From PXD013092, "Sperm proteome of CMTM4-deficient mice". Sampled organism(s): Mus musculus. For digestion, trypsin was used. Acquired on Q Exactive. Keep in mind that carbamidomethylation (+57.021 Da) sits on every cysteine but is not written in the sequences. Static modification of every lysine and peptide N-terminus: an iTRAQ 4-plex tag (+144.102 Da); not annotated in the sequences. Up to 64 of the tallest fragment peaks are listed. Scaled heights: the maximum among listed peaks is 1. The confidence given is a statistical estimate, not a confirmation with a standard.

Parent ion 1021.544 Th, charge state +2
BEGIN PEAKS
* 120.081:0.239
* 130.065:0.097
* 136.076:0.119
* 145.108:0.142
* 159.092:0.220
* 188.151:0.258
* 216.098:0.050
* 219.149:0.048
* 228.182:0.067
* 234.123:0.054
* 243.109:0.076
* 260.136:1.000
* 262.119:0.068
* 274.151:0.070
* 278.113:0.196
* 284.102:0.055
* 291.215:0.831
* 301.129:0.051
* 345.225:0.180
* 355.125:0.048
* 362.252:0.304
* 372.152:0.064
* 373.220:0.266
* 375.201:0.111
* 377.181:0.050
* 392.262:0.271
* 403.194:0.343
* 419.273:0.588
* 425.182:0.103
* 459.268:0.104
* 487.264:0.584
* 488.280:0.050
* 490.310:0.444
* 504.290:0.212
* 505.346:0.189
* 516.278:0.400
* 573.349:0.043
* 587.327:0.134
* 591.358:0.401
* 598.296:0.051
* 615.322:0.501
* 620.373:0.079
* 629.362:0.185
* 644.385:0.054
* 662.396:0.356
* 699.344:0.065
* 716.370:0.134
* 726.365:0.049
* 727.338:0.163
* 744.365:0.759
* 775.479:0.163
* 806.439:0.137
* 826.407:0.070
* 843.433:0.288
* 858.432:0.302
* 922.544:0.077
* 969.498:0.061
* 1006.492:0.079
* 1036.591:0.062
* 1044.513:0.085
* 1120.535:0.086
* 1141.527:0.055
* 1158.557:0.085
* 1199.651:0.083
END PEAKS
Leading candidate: DINQEVYNFLATAGAK
Conf.: 99%
Other contenders: none
Mods: only the fixed ones | Elemental formula: C86[13C]6H144N22[15N]2O28 | Calculated mass: 2041.0724 Da | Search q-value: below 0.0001 | Species: Mus musculus | Stretches of unproven order: none
Assignments: imm(F) (120.081) | imm(Y) (136.076) | whole tag (145.108) | internal-NF-CO (234.123) | internal-NQ (243.109) | b1 (260.136) | internal-NF (262.119) | internal-YN (278.113) | y1 (291.215) | a2 (345.225) | y2 (362.252) | internal-NQE (372.152) | b2 (373.220) | internal-NFL (375.201) | internal-VYN (377.181) | y3 (419.273) | internal-YNF (425.182) | a3 (459.268) | b3 (487.264) | y4 (490.310) | y5-H2O (573.349) | a4 (587.327) | y5 (591.358) | b4-NH3 (598.296) | b4 (615.322) | y6-H2O (644.385) | y6 (662.396) | a5 (716.370) | b5-NH3 (727.338) | b5 (744.365) | y7 (775.479) | b6-NH3 (826.407) | b6 (843.433) | y8 (922.544) | b7 (1006.492) | y9 (1036.591) | b8 (1120.535) | y10 (1199.651)